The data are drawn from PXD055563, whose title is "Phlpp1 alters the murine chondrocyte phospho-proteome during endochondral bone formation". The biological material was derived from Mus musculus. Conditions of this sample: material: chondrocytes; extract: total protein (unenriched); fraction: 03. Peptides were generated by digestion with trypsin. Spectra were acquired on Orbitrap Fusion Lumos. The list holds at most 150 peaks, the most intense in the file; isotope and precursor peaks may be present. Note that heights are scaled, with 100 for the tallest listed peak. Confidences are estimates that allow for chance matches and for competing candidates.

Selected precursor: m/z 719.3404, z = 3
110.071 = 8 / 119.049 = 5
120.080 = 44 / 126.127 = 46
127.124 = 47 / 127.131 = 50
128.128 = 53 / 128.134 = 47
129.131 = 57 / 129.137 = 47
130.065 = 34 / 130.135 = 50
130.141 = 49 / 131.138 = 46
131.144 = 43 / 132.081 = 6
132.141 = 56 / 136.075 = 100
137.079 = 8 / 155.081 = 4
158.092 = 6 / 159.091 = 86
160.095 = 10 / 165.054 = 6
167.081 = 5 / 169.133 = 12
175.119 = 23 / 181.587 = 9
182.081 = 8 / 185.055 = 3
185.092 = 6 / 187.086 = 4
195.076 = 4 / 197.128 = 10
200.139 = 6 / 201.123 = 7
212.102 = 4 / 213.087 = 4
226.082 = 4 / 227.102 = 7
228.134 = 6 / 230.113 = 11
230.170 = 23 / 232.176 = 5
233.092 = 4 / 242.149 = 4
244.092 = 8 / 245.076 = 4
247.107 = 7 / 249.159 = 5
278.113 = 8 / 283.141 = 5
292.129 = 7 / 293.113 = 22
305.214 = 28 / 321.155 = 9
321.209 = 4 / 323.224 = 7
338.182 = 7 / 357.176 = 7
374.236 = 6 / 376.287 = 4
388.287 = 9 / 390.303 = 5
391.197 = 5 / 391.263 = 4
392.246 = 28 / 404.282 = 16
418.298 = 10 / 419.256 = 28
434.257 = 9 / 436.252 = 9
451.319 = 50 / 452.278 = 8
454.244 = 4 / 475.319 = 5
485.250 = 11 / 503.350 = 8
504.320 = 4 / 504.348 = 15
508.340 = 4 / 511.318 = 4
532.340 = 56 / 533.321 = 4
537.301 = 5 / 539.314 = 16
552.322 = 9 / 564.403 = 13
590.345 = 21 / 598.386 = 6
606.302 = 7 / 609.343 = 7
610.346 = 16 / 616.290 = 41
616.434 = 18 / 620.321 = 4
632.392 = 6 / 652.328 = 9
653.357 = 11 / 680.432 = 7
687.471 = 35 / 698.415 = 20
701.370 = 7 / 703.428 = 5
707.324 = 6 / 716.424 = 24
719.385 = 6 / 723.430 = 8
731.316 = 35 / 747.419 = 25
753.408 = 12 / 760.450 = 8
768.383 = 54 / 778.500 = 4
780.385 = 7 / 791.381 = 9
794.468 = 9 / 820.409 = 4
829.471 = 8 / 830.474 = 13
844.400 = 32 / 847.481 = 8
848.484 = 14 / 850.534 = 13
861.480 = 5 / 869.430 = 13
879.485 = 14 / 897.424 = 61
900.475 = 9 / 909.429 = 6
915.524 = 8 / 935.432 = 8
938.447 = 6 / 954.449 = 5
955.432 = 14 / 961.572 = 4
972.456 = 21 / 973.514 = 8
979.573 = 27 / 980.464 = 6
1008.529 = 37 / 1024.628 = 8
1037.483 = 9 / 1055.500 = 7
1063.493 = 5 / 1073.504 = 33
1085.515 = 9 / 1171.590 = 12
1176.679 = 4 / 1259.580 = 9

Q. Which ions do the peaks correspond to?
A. 136.075 imm(Y); 159.091 imm(W); 897.424 b5+; 129.131 reporter ion; 132.141 reporter ion; 768.383 b4+; 128.128 reporter ion; 130.135 reporter ion; 127.131 reporter ion; 130.141 reporter ion; 129.137 reporter ion; 127.124 reporter ion; 128.134 reporter ion; 126.127 reporter ion; 131.138 reporter ion; 120.080 imm(F); 131.144 reporter ion; 616.290 y4+; 731.316 y5+; 1073.504 y8+; 844.400 y6+; 305.214 whole tag; 392.246 b1+; 175.119 y1+; 972.456 y7+; 539.314 b2+; 955.432 y7-NH3+; 869.430 a5+; 653.357 b3+; 485.250 y3+; 160.095 imm(W) isotope; 321.155 y2-NH3+; 1259.580 y9+; 137.079 imm(Y) isotope; 338.182 y2+; 357.176 internal QLD; 1055.500 y8-H2O+; 158.092 y1-NH3+; 954.449 y7-H2O+; 511.318 a2+

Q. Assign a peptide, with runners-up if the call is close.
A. (+304.21)-SFNDEWTQLDMFYR [0.99]

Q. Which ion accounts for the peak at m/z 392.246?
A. The signal at m/z 392.246 is annotated b1+: the first residue (S), charge 1+.

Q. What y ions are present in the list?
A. y1, y2, y3, y4, y5, y6, y7, y8 and y9.

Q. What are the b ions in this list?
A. b1, b2, b3, b4 and b5.

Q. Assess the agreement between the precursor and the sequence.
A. The calculated m/z is 719.3408, so the error is -0.5 ppm.